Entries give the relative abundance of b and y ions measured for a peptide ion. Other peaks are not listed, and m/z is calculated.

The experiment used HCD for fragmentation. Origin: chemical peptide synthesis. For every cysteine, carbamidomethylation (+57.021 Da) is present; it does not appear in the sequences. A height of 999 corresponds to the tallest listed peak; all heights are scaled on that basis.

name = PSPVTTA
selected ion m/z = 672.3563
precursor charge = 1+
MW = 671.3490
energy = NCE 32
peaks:
* 185.092=300 = b2
* 191.103=50 = y2
* 282.145=160 = b3
* 292.150=260 = y3
* 381.213=659 = b4
* 391.219=30 = y4
* 482.261=170 = b5
* 488.271=999 = y5
* 575.304=100 = y6
* 583.309=90 = b6
$$$$

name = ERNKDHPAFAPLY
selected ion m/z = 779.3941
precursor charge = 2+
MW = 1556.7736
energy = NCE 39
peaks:
* 182.081=100 = y1
* 286.151=110 = b2
* 295.165=340 = y2
* 390.691=330 = b6^2+
* 392.218=400 = y3
* 400.194=80 = b3
* 439.217=130 = b7^2+
* 463.255=50 = y4
* 474.736=330 = b8^2+
* 528.289=100 = b4
* 548.270=170 = b9^2+
* 583.789=160 = b10^2+
* 632.315=40 = b11^2+
* 643.316=999 = b5
* 778.413=20 = y7
* 780.375=320 = b6
* 877.427=50 = b7
* 948.465=70 = b8
* 1095.533=80 = b9
* 1166.570=90 = b10
$$$$

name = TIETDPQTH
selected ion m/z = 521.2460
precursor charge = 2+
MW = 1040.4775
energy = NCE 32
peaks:
* 156.077=150 = y1
* 215.139=569 = b2
* 241.622=40 = y4^2+
* 257.124=260 = y2
* 344.182=40 = b3
* 482.236=839 = y4
* 597.263=100 = y5
* 698.310=350 = y6
* 827.353=999 = y7
$$$$

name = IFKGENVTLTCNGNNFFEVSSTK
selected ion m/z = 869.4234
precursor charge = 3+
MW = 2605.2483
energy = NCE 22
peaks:
* 147.113=111 = y1
* 335.193=333 = y3
* 422.225=999 = y4
* 501.785=111 = b9^2+
* 521.293=333 = y5
* 552.308=111 = b10^2+
* 575.319=111 = b5
* 632.324=111 = b11^2+
* 650.336=333 = y6
* 672.315=111 = y12^2+
* 689.345=333 = b12^2+
* 752.330=555 = y13^2+
* 774.877=222 = b14^2+
* 788.430=666 = b7
* 797.404=777 = y7
* 802.854=777 = y14^2+
* 831.899=333 = b15^2+
* 859.396=333 = y15^2+
* 889.478=333 = b8
* 905.433=333 = b16^2+
* 909.920=444 = y16^2+
* 944.472=444 = y8
* 978.967=111 = b17^2+
* 1002.562=555 = b9
* 1043.489=333 = b18^2+
* 1058.515=444 = y9
* 1093.023=222 = b19^2+
* 1103.609=222 = b10
* 1136.539=111 = b20^2+
* 1172.558=222 = y10
* 1173.555=222 = y21^2+
* 1229.580=333 = y11
* 1230.579=333 = b22^2+
* 1263.640=111 = b11
* 1343.623=333 = y12
* 1503.653=222 = y13
* 1604.701=111 = y14
$$$$

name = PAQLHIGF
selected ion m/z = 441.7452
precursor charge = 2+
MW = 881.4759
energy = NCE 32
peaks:
* 166.086=350 = y1
* 169.097=380 = b2
* 223.108=320 = y2
* 274.153=689 = b5^2+
* 297.156=549 = b3
* 330.695=130 = b6^2+
* 336.192=100 = y3
* 359.206=130 = b7^2+
* 393.219=50 = y7^2+
* 410.240=320 = b4
* 473.251=500 = y4
* 547.299=999 = b5
* 586.335=180 = y5
* 660.383=70 = b6
* 714.393=170 = y6
* 717.404=30 = b7
* 785.430=539 = y7
$$$$

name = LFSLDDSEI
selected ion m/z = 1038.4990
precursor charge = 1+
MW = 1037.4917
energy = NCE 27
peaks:
* 261.160=719 = b2
* 348.192=999 = b3
* 576.303=460 = b5
* 578.230=310 = y5
* 691.330=470 = b6
* 778.362=400 = b7
* 907.404=380 = b8
* 925.415=170 = y8
$$$$

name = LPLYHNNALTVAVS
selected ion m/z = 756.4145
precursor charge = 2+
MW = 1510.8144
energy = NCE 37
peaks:
* 106.050=20 = y1
* 205.118=333 = y2
* 211.144=282 = b2
* 276.155=30 = y3
* 324.228=71 = b3
* 426.722=414 = b7^2+
* 462.240=999 = b8^2+
* 513.272=81 = y10^2+
* 518.782=141 = b9^2+
* 569.306=222 = b10^2+
* 618.840=30 = b11^2+
* 624.350=172 = b5
* 654.359=20 = b12^2+
* 738.393=151 = b6
* 852.436=172 = b7
* 923.473=787 = b8
* 1025.537=30 = y10
* 1036.557=323 = b9
* 1137.605=232 = b10
* 1236.674=50 = b11
* 1307.711=81 = b12
$$$$

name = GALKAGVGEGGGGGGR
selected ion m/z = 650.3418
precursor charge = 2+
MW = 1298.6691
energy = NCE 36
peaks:
* 129.066=10 = b2
* 175.119=40 = y1
* 242.150=60 = b3
* 289.162=10 = y3
* 346.183=10 = y4
* 370.245=30 = b4
* 403.205=20 = y5
* 441.282=170 = b5
* 460.226=30 = y6
* 498.303=50 = b6
* 517.248=210 = y7
* 529.771=240 = y13^2+
* 586.313=40 = y14^2+
* 597.372=30 = b7
* 646.290=60 = y8
* 703.312=509 = y9
* 802.380=130 = y10
* 859.402=799 = y11
* 930.439=999 = y12
* 1058.534=150 = y13
$$$$

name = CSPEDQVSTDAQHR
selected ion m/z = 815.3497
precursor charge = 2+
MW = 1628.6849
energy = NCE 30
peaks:
* 175.119=80 = y1
* 248.070=110 = b2
* 312.178=70 = y2
* 440.236=30 = y3
* 474.165=30 = b4
* 511.274=130 = y4
* 578.771=30 = y10^2+
* 589.192=40 = b5
* 626.300=70 = y5
* 643.292=10 = y11^2+
* 691.818=999 = y12^2+
* 717.251=40 = b6
* 727.348=100 = y6
* 735.334=80 = y13^2+
* 814.380=509 = y7
* 816.319=50 = b7
* 913.449=230 = y8
* 1041.507=140 = y9
* 1119.426=10 = b10
* 1156.534=150 = y10
* 1285.577=40 = y11
* 1382.630=190 = y12
$$$$

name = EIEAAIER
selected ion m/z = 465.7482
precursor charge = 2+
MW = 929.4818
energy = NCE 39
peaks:
* 175.119=899 = y1
* 243.134=230 = b2
* 304.162=470 = y2
* 401.227=10 = y7^2+
* 417.246=460 = y3
* 488.283=779 = y4
* 559.320=989 = y5
* 688.362=999 = y6
* 801.446=30 = y7
$$$$

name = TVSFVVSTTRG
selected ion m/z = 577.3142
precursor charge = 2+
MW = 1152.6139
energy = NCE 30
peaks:
* 201.123=509 = b2
* 232.140=10 = y2
* 288.155=160 = b3
* 333.188=30 = y3
* 360.206=10 = y7^2+
* 434.236=120 = y4
* 435.224=90 = b4
* 521.268=460 = y5
* 534.292=50 = b5
* 620.336=729 = y6
* 719.405=400 = y7
* 866.473=180 = y8
* 953.505=999 = y9
$$$$

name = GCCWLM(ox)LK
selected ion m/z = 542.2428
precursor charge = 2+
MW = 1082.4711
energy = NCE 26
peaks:
* 147.113=90 = y1
* 218.059=420 = b2
* 260.197=110 = y2
* 378.090=160 = b3
* 407.232=220 = y3
* 433.717=240 = y6^2+
* 513.732=170 = y7^2+
* 520.316=300 = y4
* 564.169=20 = b4
* 677.253=30 = b5
* 706.396=470 = y5
* 824.289=30 = b6
* 866.426=999 = y6
* 937.373=20 = b7
$$$$

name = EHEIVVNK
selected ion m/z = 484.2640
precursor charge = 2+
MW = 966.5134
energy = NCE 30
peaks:
* 147.113=527 = y1
* 261.156=845 = y2
* 267.109=999 = b2
* 360.224=527 = y3
* 396.151=626 = b3
* 419.743=724 = y7^2+
* 459.293=472 = y4
* 509.235=373 = b4
* 572.377=417 = y5
* 608.304=494 = b5
* 701.419=889 = y6
* 707.372=165 = b6
* 821.415=66 = b7
$$$$